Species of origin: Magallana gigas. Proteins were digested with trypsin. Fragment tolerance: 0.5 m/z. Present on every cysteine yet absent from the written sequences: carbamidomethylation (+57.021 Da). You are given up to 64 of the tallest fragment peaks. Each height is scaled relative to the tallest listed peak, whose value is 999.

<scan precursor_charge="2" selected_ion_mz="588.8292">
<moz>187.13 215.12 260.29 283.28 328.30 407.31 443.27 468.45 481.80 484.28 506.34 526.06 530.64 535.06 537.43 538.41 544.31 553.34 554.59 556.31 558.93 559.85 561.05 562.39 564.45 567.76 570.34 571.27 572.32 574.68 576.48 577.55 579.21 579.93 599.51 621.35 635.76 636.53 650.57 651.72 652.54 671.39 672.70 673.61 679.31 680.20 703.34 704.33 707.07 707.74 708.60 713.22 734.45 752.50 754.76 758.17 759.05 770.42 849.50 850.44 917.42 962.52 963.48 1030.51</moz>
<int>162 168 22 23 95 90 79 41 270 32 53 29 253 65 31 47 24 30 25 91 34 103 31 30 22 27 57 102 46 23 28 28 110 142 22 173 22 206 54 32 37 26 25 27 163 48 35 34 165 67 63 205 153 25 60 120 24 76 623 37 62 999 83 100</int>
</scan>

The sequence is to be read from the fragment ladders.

The precursor sits at m/z 588.8292 with charge 2+, so the neutral mass is 1175.644 Da.

From the C-terminus, the y series, with water plus one proton (19.018) as its origin:
y2 260.29: +241.27 = a gap that may be K/Q + L/I (this step gives no order)
y3 407.31: +147.02 = F
y4 506.34: +99.03 = V
y5 621.35: +115.01 = D
y6 734.45: +113.10 = L/I
y7 849.50: +115.05 = D
y8 962.52: +113.02 = L/I
MH+ - last y ion: 214.13 = a gap that may be D + V, or L/I + T (this step gives no order)

b ladder from the N-terminus, baseline proton = 1.007:
b2 215.12: +214.11 = a gap that may be D + V, or L/I + T (this step gives no order)
b3 328.30: +113.18 = L/I
b4 443.27: +114.97 = D
b5 556.31: +113.04 = L/I
b6 671.39: +115.08 = D
b7 770.42: +99.03 = V
b8 917.42: +147.00 = F
b9 1030.51: +113.09 = L/I
Last b ion to whole peptide (MH+, less water): 128.13 = K/Q

What the steps support is <gap 214.11>LDLDVFL(K/Q); they leave the rest open. Any L could be I.

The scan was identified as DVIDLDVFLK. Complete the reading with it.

Gap 214.11 -> DV (214.095)
Its calculated mass is 1175.644 Da, and the precursor gives 1175.644.

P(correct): 99%
Peak labels: 187.13 a2, 215.12 b2, 260.29 y2, 328.30 b3, 407.31 y3, 443.27 b4, 481.80 y8^2+, 506.34 y4, 556.31 b5, 579.93 precursor-H2O^2+, 621.35 y5, 671.39 b6, 734.45 y6, 770.42 b7, 849.50 y7, 850.44 y7 isotope, 917.42 b8, 962.52 y8, 963.48 y8 isotope, 1030.51 b9